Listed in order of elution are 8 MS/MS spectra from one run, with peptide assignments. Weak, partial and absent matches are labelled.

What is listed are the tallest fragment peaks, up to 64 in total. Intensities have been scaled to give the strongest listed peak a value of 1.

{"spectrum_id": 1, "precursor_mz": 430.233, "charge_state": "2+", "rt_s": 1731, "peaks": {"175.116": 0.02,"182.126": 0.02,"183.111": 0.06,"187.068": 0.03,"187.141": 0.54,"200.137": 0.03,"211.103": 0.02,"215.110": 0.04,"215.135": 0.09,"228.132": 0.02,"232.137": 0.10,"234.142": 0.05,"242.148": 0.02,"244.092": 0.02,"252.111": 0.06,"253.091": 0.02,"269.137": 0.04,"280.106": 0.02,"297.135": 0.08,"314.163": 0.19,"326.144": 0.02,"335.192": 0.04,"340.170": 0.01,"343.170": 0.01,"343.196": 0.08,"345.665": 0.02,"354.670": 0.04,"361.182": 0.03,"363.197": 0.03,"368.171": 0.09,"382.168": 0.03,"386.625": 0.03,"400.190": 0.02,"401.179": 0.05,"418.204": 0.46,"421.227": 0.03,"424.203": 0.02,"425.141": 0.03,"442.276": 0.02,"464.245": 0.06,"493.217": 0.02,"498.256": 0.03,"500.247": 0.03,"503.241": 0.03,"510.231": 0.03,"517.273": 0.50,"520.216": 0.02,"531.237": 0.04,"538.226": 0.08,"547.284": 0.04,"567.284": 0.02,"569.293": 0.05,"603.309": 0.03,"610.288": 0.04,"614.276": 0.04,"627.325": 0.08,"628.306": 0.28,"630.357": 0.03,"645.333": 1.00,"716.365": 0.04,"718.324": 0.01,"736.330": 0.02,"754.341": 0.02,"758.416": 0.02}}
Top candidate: TIQVGEGR - 0.99
Peaks accounted for: 175.116 (y1), 232.137 (y2), 361.182 (y3), 418.204 (y4), 517.273 (y5), 645.333 (y6), 758.416 (y7), 215.135 (b2), 343.196 (b3), 215.110 (y2-NH3), 343.170 (y3-H2O), 400.190 (y4-H2O), 401.179 (y4-NH3), 500.247 (y5-NH3), 627.325 (y6-H2O), 628.306 (y6-NH3), 314.163 (y6-H2O(2+)), 187.141 (a2), 421.227 (precursor-H2O(2+)), 200.137 (int. QV-CO), 228.132 (int. QV), 242.148 (int. IQ), 244.092 (int. GEG)

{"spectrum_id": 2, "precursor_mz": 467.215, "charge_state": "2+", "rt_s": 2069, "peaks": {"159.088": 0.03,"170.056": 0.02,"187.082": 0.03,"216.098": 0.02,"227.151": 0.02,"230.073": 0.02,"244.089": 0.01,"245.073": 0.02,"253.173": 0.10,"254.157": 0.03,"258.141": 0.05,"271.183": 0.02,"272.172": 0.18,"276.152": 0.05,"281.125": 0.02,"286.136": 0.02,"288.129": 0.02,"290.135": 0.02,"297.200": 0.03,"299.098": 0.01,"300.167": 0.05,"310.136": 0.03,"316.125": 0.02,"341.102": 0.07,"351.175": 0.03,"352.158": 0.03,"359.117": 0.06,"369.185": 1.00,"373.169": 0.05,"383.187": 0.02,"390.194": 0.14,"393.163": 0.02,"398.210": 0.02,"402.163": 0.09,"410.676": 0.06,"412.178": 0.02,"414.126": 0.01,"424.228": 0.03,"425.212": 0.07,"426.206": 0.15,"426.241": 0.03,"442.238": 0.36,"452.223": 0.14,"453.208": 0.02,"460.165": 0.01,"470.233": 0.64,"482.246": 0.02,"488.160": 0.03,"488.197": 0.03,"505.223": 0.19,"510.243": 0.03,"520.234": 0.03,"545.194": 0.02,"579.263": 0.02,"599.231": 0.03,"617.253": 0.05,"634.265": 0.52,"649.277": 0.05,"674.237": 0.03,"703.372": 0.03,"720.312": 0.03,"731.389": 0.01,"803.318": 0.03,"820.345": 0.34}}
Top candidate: LWEDNEK - 0.90
Peaks accounted for: 276.152 (y2), 390.194 (y3), 505.223 (y4), 634.265 (y5), 820.345 (y6), 410.676 (y6(2+)), 300.167 (b2), 258.141 (y2-H2O), 373.169 (y3-NH3), 488.197 (y4-NH3), 803.318 (y6-NH3), 402.163 (y6-NH3(2+)), 272.172 (a2), 359.117 (int. EDN), 488.160 (int. EDNE), 545.194 (int. WEDN)

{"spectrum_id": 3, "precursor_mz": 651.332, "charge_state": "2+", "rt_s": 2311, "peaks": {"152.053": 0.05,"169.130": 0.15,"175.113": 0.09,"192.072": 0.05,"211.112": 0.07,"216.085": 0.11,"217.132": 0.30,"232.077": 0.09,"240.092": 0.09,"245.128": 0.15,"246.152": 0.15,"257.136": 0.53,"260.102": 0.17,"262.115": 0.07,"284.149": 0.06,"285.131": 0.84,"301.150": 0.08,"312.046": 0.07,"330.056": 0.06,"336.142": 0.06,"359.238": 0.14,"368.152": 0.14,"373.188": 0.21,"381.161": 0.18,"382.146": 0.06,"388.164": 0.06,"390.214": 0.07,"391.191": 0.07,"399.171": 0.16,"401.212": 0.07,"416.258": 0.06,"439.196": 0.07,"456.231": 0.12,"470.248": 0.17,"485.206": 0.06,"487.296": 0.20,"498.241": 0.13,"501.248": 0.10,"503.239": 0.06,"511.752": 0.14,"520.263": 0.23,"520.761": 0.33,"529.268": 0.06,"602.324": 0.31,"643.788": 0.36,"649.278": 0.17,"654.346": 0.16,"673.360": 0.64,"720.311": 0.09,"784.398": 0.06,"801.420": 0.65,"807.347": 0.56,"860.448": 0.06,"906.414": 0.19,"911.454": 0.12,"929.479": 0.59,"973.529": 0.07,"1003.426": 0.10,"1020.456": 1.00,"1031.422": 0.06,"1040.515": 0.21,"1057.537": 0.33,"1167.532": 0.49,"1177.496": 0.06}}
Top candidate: LMQQQADQLAR - 0.99
Peaks accounted for: 246.152 (y2), 359.238 (y3), 487.296 (y4), 602.324 (y5), 673.360 (y6), 801.420 (y7), 401.212 (y7(2+)), 929.479 (y8), 1057.537 (y9), 529.268 (y9(2+)), 245.128 (b2), 373.188 (b3), 501.248 (b4), 784.398 (y7-NH3), 911.454 (y8-H2O), 456.231 (y8-H2O(2+)), 1040.515 (y9-NH3), 520.263 (y9-H2O(2+)), 520.761 (y9-NH3(2+)), 388.164 (int. MQQ)

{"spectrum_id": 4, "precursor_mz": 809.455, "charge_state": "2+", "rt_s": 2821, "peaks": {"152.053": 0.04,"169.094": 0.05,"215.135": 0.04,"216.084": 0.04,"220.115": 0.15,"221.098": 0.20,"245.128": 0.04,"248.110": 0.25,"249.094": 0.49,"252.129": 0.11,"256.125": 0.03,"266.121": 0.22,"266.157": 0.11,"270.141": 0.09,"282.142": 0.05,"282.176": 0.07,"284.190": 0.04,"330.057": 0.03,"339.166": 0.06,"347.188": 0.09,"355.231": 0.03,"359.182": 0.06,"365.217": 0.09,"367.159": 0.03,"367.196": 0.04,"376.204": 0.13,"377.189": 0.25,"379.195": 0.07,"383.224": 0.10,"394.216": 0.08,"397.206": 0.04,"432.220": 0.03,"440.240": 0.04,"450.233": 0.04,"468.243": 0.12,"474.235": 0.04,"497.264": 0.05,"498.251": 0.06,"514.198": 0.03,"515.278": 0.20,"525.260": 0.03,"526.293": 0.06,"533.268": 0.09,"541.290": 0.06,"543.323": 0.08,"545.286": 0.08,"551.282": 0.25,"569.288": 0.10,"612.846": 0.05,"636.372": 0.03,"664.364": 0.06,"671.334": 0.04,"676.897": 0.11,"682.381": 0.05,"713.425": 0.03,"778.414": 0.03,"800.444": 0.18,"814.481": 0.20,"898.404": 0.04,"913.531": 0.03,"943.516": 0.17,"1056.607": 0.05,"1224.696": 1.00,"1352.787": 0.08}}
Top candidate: QHKPAIETGLPALSR - 0.99
Peaks accounted for: 543.323 (y5), 713.425 (y7), 814.481 (y8), 943.516 (y9), 1056.607 (y10), 1224.696 (y12), 612.846 (y12(2+)), 1352.787 (y13), 676.897 (y13(2+)), 266.121 (b2), 394.216 (b3), 245.128 (y2-NH3), 526.293 (y5-NH3), 248.110 (b2-H2O), 249.094 (b2-NH3), 376.204 (b3-H2O), 377.189 (b3-NH3), 545.286 (b5-NH3), 800.444 (precursor-H2O(2+)), 569.288 (int. PAIETG)

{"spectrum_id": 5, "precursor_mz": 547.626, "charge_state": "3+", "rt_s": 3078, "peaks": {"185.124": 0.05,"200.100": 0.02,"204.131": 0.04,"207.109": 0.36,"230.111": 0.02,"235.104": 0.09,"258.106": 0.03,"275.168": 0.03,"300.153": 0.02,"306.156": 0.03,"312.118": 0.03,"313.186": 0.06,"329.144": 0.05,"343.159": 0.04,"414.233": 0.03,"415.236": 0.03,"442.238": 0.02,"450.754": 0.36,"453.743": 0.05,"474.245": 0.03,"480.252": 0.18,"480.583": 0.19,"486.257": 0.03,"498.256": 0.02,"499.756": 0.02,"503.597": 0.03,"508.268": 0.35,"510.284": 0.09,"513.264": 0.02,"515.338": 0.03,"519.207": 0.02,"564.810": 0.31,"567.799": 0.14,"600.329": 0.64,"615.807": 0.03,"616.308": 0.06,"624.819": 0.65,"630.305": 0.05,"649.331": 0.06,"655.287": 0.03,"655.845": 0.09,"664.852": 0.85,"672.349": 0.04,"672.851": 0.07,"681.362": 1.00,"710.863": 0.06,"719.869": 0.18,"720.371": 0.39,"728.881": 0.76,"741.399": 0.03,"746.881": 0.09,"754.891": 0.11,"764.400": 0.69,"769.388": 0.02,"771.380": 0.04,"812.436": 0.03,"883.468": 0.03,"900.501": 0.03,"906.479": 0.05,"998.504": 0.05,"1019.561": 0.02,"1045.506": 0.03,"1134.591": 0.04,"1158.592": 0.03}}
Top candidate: LAQEALDAANEALRR - 0.99
Peaks accounted for: 515.338 (y4), 415.236 (y7(2+)), 900.501 (y8), 450.754 (y8(2+)), 508.268 (y9(2+)), 564.810 (y10(2+)), 600.329 (y11(2+)), 664.852 (y12(2+)), 728.881 (y13(2+)), 486.257 (y13(3+)), 764.400 (y14(2+)), 313.186 (b3), 513.264 (b5), 741.399 (y6-NH3), 812.436 (y7-NH3), 998.504 (y9-NH3), 499.756 (y9-NH3(2+)), 655.845 (y12-H2O(2+)), 719.869 (y13-H2O(2+)), 720.371 (y13-NH3(2+)), 300.153 (int. ALD), 329.144 (int. AQE)

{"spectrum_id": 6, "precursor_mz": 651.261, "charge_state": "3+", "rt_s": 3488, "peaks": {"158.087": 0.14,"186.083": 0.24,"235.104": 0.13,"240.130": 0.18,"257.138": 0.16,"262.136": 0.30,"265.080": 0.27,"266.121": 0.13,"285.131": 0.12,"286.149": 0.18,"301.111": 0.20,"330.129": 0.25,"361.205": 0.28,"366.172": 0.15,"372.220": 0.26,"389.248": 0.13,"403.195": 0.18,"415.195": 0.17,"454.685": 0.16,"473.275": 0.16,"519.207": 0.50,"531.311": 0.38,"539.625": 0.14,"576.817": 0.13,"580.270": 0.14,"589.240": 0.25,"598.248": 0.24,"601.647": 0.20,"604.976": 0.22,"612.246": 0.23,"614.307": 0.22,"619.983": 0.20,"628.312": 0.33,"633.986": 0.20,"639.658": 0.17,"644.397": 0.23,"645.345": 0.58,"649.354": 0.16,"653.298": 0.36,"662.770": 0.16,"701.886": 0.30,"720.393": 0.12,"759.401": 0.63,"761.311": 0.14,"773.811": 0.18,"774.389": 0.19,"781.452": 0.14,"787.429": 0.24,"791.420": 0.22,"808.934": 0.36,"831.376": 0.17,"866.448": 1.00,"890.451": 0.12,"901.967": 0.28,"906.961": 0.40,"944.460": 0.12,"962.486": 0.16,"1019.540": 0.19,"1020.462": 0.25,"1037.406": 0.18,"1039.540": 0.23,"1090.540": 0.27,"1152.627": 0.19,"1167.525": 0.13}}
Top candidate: no confident match

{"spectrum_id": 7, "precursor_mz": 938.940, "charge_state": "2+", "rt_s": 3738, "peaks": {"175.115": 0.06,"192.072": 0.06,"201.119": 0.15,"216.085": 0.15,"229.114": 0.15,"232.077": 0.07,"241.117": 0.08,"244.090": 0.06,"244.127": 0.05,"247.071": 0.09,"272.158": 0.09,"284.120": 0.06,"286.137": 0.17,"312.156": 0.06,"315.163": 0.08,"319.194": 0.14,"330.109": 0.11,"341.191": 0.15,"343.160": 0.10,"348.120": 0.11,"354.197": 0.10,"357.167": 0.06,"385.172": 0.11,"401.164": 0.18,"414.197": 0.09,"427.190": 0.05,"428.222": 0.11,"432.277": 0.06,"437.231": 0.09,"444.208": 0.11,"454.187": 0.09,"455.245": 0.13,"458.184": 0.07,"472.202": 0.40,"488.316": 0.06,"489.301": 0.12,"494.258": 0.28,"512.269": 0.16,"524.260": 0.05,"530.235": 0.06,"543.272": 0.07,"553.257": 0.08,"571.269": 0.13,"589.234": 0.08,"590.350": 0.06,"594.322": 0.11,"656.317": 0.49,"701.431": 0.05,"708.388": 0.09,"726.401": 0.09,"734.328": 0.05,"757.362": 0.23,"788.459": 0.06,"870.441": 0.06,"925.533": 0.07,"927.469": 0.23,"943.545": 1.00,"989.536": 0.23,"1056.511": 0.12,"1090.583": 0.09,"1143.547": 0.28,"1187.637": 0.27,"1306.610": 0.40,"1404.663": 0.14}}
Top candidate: unknown

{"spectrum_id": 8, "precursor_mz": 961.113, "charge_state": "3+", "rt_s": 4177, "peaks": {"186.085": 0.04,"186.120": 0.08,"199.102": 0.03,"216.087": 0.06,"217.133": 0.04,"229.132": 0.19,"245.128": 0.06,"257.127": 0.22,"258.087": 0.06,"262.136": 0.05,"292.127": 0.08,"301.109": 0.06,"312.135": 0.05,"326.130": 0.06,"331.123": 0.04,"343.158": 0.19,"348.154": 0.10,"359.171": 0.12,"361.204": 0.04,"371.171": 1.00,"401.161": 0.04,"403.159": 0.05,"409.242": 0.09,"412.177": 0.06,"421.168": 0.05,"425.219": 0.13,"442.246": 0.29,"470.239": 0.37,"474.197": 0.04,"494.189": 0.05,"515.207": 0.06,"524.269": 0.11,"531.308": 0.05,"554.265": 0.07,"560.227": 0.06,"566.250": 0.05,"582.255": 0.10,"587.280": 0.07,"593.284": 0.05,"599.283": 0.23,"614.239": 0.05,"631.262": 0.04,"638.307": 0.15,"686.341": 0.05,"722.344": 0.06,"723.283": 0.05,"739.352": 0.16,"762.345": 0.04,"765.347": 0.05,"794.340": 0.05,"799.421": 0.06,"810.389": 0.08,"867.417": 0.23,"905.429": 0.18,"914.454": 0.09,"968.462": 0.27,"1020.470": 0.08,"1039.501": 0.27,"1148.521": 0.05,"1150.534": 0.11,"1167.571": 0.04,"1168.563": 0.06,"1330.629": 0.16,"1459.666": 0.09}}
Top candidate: RDISDVLDFC[Carbamidomethyl]DGGVAIQDPSQGMMVR - 0.90
Peaks accounted for: 593.284 (y5), 905.429 (y8), 1020.470 (y9), 1148.521 (y10), 587.280 (b5), 686.341 (b6), 799.421 (b7), 914.454 (b8), 867.417 (b16(2+)), 566.250 (y10-NH3(2+))

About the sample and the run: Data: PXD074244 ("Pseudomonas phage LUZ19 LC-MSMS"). Organism: Pseudomonas phage LUZ19. Proteolysis: trypsin. MS used: impact II.